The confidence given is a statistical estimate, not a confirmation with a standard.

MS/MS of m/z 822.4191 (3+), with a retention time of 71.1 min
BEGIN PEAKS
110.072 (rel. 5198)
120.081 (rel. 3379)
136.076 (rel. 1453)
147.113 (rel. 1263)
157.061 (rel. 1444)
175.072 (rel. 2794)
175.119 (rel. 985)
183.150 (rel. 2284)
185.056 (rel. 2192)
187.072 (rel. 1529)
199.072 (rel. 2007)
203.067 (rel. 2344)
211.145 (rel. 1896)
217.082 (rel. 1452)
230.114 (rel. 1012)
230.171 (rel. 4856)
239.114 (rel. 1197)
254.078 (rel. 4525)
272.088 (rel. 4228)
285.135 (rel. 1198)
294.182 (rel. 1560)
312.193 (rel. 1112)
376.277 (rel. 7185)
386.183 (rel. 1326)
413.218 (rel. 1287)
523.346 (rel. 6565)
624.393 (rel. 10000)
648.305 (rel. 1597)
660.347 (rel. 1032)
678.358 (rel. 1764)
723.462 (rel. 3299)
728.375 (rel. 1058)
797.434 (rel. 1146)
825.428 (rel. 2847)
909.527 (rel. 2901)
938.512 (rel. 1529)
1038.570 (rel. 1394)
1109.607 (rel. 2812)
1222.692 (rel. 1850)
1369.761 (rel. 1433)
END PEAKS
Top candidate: DSSEPLTQTHFIAEGEVTFK(+229.16), probability 99%
Modified residues: a TMT 6/10/11-plex tag on K20 | Precursor mass error: +1.2 ppm | Matched intensity: 80% | Backbone bonds with an ion: 10 of 19 | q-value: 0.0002 | Taxon: Drosophila melanogaster | Neutral mass: 2464.235 Da
Annotated peaks: H immonium 110.072, F immonium 120.081, a2 175.072, internal PL-CO 183.150, b2-H2O 185.056, internal EG 187.072, internal SE-H2O 199.072, b2 203.067, internal PL 211.145, internal SE 217.082, internal TQ 230.114, intact tag 230.171, internal TH 239.114, b3-H2O 272.088, internal HF 285.135, internal PLT-H2O 294.182, internal PLT 312.193, y1 376.277, internal THF 386.183, y2 523.346, y3 624.393, internal PLTQTH 678.358, y4 723.462, y6 909.527, y7 1038.570, y8 1109.607, y9 1222.692, y10 1369.761

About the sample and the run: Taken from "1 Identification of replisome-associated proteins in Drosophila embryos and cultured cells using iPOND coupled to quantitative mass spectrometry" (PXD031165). Biological source: Drosophila melanogaster. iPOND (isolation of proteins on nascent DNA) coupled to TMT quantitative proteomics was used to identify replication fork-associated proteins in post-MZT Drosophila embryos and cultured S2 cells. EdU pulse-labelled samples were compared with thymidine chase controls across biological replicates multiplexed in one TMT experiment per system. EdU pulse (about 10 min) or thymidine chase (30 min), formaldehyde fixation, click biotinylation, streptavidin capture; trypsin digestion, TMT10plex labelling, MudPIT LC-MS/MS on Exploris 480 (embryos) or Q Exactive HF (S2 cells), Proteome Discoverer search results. Sample conditions: extract: iPOND streptavidin pull-down of EdU-labelled nascent chromatin; multiplexed conditions: EdU pulse and thymidine chase replicates. Digestion protease: trypsin. Fragmentation = HCD.